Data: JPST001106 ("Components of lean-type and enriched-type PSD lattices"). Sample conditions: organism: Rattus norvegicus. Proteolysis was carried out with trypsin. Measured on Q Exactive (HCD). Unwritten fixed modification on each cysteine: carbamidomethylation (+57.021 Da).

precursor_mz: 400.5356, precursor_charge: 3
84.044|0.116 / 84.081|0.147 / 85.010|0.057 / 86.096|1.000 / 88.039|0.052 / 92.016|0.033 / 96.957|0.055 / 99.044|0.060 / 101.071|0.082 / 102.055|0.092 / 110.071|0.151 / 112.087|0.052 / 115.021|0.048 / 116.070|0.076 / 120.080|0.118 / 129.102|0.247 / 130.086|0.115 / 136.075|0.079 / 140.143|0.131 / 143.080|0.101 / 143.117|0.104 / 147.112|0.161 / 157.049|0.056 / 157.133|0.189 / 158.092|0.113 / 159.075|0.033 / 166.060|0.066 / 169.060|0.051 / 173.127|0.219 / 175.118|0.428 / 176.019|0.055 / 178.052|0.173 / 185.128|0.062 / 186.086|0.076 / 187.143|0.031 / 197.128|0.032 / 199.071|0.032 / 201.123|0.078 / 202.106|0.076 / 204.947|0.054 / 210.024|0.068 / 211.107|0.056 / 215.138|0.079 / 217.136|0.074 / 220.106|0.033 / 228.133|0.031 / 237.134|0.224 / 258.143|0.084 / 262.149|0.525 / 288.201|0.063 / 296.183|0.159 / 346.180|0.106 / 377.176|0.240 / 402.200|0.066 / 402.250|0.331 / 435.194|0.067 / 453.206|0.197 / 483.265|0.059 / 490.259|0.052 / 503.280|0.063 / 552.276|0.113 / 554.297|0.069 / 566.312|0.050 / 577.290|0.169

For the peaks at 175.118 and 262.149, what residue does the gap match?
The spacing of 87.031 matches serine (S), whose residue mass is 87.032.

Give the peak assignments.
y1 +R: 175.118
y2 +S: 262.149
y3 +D: 377.176
y4 +L: 490.259
y5 +S: 577.290
b2 +VH: 237.134
b4 +SE: 453.206
b5 +V: 552.276
y1-NH3: 158.092
b4-H2O: 435.194
int AS: 159.075
int SL-CO: 173.127
int SL: 201.123
int VAS: 258.143
immonium E-H2O: 84.044
immonium L/I: 86.096
immonium D: 88.039
immonium E: 102.055
immonium H: 110.071
immonium R-NH3: 112.087

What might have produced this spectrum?
VHSEVASLDSR
Match confidence: 99%

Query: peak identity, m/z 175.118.
The annotation at m/z 175.118 is y1, which stands for the last residue (R), charge 1+.